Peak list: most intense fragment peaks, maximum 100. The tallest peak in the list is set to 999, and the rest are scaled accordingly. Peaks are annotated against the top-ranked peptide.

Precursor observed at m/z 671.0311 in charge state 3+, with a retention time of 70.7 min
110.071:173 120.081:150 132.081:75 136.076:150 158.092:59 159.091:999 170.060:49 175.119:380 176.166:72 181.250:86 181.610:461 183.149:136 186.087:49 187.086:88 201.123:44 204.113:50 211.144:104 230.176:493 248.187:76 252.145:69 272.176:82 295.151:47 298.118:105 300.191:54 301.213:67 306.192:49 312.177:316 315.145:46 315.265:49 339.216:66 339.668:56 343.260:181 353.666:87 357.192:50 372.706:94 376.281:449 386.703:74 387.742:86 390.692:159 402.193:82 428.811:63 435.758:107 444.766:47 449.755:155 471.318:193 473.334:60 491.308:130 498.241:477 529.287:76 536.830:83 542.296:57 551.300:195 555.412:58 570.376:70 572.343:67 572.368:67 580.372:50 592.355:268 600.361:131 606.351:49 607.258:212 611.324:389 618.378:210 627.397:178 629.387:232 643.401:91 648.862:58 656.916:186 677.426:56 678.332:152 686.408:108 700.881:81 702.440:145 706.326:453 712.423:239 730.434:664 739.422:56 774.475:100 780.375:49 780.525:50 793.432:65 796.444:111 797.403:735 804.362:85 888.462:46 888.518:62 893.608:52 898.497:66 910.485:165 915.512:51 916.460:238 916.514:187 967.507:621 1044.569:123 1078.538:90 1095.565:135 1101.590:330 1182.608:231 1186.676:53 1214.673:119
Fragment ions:
159.091 W immonium
797.403 y6
730.434 b5
967.507 y8
498.241 y4
611.324 y5
175.119 y1
1101.590 b8
312.177 y2
712.423 b5-H2O
629.387 b4
471.318 b2
916.514 b6
343.260 b1
110.071 H immonium
910.485 y7
390.692 y6-NH3^2
702.440 a5
1095.565 y9
1044.569 b7
1214.673 b9
1078.538 y9-NH3
572.368 b3
898.497 b6-H2O
888.518 a6
158.092 y1-NH3
1186.676 a9
357.192 internal-GIW
315.265 a1
186.087 internal-QG
780.375 y6-NH3
295.151 y2-NH3
315.145 internal-WQ
Best candidate: (tmt)-IQTGTWQGIWLGEHR
Match probability: 0.99
Also possible: none
Share of listed intensity explained: 49%
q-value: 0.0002
Species: Escherichia coli
Residues whose order the peaks leave open: G12-E13
Probable co-eluting peptide: (tmt)-C(cam)C(cam)GVPLIANGFTDK(tmt) (3+), giving b4 706.326, y4 739.422, y5 796.444, b6 916.460

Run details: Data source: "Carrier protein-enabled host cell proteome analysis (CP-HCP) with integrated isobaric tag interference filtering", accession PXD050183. Sample source (organism): Escherichia coli. Recorded for this sample: strain: DH5-alpha; material: cell lysate digest; medium: LB broth. The peptides result from digestion with trypsin. Spectra were acquired by HCD fragmentation; the instrument was Orbitrap Fusion.